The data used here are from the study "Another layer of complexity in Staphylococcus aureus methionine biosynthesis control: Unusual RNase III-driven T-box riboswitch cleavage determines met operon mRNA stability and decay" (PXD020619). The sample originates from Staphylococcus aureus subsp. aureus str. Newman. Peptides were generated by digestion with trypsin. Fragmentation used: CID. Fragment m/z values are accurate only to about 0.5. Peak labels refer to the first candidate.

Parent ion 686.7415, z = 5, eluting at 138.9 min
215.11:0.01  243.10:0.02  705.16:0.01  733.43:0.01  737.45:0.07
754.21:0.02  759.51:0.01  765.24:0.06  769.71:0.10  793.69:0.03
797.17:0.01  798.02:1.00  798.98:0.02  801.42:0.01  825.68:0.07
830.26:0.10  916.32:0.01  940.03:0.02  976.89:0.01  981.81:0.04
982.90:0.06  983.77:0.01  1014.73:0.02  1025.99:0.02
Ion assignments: 737.45 -> y_6-NH3
Top hit: LELEEANDKLANINDKLDDMYDLIEHEVK
Est. probability: 0.90
Alternative assignments: none found
Elemental formula: C148H237N37O54S
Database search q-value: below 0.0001
Source protein: Septation ring formation regulator EzrA (ezrA, A6QHQ1)
Measured neutral mass: 3428.671 Da
Order taken from the database: L1-K29